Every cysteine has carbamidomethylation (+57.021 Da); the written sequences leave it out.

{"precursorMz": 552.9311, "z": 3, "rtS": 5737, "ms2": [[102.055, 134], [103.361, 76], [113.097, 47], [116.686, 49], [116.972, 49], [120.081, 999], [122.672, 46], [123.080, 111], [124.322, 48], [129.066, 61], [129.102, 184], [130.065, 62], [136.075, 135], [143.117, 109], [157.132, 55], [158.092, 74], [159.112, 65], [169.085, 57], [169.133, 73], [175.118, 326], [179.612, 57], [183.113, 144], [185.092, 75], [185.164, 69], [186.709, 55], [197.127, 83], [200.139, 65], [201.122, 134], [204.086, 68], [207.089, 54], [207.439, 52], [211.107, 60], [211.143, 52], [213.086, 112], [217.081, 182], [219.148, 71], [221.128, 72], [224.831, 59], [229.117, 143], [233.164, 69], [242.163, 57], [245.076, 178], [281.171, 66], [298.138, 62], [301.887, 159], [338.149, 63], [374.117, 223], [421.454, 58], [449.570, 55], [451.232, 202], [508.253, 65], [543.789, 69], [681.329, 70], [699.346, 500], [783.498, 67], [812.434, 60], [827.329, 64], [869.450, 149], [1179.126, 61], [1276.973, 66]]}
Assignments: 102.055 is E immonium, 120.081 is F immonium, 158.092 is y(1)-NH3, 175.118 is y(1), 201.122 is int(EV-CO), 211.107 is int(EV-H2O), 217.081 is a(2), 229.117 is int(EV), 245.076 is b(2), 338.149 is y(2), 374.117 is b(3), 451.232 is y(3), 681.329 is y(5)-H2O, 699.346 is y(5), 812.434 is y(6), 869.450 is y(7)
Likeliest peptide: DEEVESVGLFTLM[+31.9898]R
Confidence in the match: 0.90
Calculated mass: 1655.7713 Da; Precursor mass error: +0.1 ppm; Intensity explained: 52%; Bond coverage: 8 of 13; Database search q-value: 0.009; Organism: Stylophora pistillata; Measured neutral mass: 1655.771 Da; Order not fixed by the main ion series: D1-E2, V4-V7, F10-T11

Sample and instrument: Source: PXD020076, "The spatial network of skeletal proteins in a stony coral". The sample was taken from Stylophora pistillata. Sample details: material: skeleton (cleaned skeletal powder); treatment: BS3 cross-linking; extract: EDTA-insoluble skeletal organic matrix. Digestion was done with trypsin. Acquisition instrument: Q Exactive HF.